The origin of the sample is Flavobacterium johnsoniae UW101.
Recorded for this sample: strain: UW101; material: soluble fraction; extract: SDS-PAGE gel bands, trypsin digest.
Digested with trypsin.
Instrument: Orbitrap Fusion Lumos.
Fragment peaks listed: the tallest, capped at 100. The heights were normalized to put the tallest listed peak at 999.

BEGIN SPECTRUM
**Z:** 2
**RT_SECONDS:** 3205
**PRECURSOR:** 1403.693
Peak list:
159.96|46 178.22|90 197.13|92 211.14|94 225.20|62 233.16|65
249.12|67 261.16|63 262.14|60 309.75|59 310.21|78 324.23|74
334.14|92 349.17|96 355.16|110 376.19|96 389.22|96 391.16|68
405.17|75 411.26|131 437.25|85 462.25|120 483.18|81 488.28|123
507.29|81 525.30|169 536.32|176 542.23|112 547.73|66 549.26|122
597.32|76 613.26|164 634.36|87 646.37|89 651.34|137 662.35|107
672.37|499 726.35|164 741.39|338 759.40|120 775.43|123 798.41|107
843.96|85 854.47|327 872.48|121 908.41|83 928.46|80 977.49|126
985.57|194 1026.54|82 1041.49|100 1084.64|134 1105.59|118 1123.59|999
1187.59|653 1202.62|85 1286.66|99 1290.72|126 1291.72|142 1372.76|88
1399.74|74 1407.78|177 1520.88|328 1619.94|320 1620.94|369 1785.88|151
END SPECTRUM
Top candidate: IFEGAQDFLPLLGTDYVEFYVGNAK
Confidence: 90%
Backbone bonds with an ion: 8 of 24
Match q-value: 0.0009
From protein: 4-hydroxyphenylpyruvate dioxygenase (Fjoh_0729, A5FM06)
Position in protein: 15-39
Taxon: Flavobacterium johnsoniae
Ions assigned:
  233.16 a2
  261.16 b2
  389.22 y4
  488.28 y5
  651.34 y6
  798.41 y7
  908.41 b8
  1026.54 y9
  1785.88 y16